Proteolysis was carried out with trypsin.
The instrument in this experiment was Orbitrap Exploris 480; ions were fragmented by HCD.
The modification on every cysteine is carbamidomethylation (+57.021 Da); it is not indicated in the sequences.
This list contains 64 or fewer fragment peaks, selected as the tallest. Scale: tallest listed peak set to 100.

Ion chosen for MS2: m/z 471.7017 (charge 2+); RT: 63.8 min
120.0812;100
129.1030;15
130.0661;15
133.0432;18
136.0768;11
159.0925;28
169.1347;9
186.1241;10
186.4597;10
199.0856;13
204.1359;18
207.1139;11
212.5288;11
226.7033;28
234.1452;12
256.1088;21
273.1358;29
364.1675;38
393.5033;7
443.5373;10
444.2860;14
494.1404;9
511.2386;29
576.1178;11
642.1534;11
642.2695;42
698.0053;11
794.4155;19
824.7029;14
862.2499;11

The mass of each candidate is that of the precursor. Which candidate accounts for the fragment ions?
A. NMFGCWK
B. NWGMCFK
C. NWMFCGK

Answer: C
Matches among the b and y ions: 0 for A, 1 for B and 4 for C.

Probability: 0.95
Assignments:
| m/z | ion |
|---|---|
| 120.0812 | F immonium |
| 129.1030 | y1-H2O |
| 133.0432 | C(cam) immonium |
| 159.0925 | W immonium |
| 186.1241 | y2-H2O |
| 204.1359 | y2 |
| 273.1358 | a2 |
| 364.1675 | y3 |
| 511.2386 | y4 |
| 642.2695 | y5 |